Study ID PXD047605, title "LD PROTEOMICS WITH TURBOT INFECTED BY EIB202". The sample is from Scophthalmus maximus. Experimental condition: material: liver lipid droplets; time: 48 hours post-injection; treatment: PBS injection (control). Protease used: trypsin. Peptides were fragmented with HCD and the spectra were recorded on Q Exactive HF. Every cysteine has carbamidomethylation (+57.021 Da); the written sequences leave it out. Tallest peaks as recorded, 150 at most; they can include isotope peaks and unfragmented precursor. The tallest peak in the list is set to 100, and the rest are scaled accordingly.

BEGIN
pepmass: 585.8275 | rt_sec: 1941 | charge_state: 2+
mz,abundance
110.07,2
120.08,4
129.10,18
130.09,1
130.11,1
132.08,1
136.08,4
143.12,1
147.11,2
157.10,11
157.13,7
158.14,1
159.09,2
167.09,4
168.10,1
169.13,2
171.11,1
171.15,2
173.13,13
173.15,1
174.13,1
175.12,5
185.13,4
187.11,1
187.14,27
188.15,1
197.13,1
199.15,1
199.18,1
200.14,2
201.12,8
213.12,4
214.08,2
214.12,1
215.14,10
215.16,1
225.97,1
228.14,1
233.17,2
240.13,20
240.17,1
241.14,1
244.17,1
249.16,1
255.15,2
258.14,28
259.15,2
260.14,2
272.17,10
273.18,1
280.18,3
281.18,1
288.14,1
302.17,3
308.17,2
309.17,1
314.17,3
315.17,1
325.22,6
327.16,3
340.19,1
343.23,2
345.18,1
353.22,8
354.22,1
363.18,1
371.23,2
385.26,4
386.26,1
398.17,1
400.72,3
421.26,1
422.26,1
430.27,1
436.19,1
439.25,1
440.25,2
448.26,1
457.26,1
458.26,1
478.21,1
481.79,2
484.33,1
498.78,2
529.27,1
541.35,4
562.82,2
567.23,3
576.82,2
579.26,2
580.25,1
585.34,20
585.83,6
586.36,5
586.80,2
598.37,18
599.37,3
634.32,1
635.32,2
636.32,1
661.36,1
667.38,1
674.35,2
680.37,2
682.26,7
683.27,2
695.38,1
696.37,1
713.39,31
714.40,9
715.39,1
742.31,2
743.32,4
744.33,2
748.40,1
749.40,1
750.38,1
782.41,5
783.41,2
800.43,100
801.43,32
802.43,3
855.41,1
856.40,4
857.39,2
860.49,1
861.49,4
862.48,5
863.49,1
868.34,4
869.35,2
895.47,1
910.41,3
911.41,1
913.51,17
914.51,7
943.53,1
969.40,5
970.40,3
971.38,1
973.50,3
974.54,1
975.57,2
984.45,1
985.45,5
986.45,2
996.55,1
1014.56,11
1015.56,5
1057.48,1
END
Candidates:
1. GVTISN(deam)GGVLPR (99%)
Mods: deamidation on N6; Formula: C50H87N15O17; Theoretical neutral mass: 1169.6404 Da; Intensity explained: 66%; Cleavages seen: 10 of 11; Observed mass: 1169.640 Da
Ions assigned: 129.10: a2; 130.11: a2 isotope; 157.10: b2; 173.13: internal-VT-CO; 174.13: internal-VT-CO isotope; 175.12: y1; 187.14: internal-TI-CO; 188.15: internal-TI-CO isotope; 197.13: internal-TI-H2O; 201.12: internal-VT; 214.12: internal-GGV; 215.14: internal-TI; 240.13: b3-H2O; 255.15: y2-NH3; 258.14: b3; 259.15: b3 isotope; 272.17: y2; 273.18: y2 isotope; 302.17: internal-TIS; 343.23: a4; 353.22: b4-H2O; 354.22: b4-H2O isotope; 371.23: b4; 385.26: y3; 386.26: y3 isotope; 400.72: y8^2+; 430.27: a5; 440.25: b5-H2O; 448.26: y9-H2O^2+; 457.26: y9^2+; 458.26: b5; 484.33: y4; 498.78: y10-H2O^2+; 541.35: y5; 576.82: p-H2O^2+; 598.37: y6; 599.37: y6 isotope; 696.37: y7-NH3; 713.39: y7; 714.40: y7 isotope; 782.41: y8-H2O; 783.41: y8-H2O isotope; 800.43: y8; 801.43: y8 isotope; 802.43: y8 2nd isotope; 913.51: y9; 914.51: y9 isotope; 1014.56: y10; 1015.56: y10 isotope